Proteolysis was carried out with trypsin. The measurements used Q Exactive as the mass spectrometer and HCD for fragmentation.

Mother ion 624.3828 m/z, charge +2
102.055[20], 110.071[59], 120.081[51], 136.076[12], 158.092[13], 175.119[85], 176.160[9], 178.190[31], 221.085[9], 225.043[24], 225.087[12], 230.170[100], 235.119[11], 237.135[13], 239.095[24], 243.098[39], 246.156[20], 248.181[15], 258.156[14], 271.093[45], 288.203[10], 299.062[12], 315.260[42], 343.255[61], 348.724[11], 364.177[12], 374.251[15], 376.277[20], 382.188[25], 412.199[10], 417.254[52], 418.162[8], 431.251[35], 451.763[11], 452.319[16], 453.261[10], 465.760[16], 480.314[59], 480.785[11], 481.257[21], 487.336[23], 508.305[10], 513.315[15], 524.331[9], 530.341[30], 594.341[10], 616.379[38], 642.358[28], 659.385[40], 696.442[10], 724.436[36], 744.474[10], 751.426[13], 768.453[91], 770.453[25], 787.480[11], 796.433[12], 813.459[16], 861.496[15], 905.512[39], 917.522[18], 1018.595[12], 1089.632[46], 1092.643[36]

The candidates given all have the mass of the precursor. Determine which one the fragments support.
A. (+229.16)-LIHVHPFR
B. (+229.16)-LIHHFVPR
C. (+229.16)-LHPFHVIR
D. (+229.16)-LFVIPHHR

Best fit: C
The b and y ions that match come to 4 for A, 4 for B, 12 for C and 5 for D.

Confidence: 99%
Annotation: 110.07 (imm H), 120.08 (imm F), 158.09 (y1-NH3), 175.12 (y1), 230.17 (cleaved tag), 288.20 (y2), 315.26 (a1), 343.26 (b1), 382.19 (int HPF), 431.25 (b5++), 452.32 (a2), 453.26 (y7++), 480.31 (b2), 480.79 (b6++), 481.26 (int PFHV), 524.33 (y4), 594.34 (int PFHVI), 696.44 (a4), 724.44 (b4), 751.43 (y6-NH3), 768.45 (y6), 861.50 (b5), 905.51 (y7)